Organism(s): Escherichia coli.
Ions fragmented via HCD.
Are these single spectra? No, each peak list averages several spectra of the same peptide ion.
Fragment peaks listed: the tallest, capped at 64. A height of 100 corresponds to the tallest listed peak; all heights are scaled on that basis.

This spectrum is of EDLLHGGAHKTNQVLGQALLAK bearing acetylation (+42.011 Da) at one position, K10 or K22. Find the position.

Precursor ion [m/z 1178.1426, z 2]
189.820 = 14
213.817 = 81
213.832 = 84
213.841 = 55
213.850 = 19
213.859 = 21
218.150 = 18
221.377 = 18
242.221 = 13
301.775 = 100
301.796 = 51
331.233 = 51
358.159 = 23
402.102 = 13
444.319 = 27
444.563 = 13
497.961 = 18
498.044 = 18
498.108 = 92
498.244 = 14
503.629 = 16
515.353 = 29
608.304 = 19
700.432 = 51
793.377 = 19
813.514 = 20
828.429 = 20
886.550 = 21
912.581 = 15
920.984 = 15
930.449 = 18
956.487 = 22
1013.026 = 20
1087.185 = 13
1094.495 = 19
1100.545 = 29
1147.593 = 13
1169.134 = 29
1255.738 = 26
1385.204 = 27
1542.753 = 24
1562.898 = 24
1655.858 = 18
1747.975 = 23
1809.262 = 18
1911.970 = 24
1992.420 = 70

K10 fits y3 at 331.233, y5 at 515.353 and y7 at 700.432; the alternative, K22, fails to. The modified residue is K10: EDLLHGGAHK(ac)TNQVLGQALLAK.

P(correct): 99%
What each peak is: y2 218.150; y3 331.233; b3 358.159; y4 444.319; y5 515.353; b5 608.304; y7 700.432; b8 793.377; y8 813.514; b15++ 828.429; y9 912.581; b17++ 920.984; b9 930.449; b18++ 956.487; b19++ 1013.026; b10 1100.545; p-H2O++ 1169.134; y12 1255.738; b14 1542.753; y14 1562.898; b15 1655.858; y17 1747.975; b18 1911.970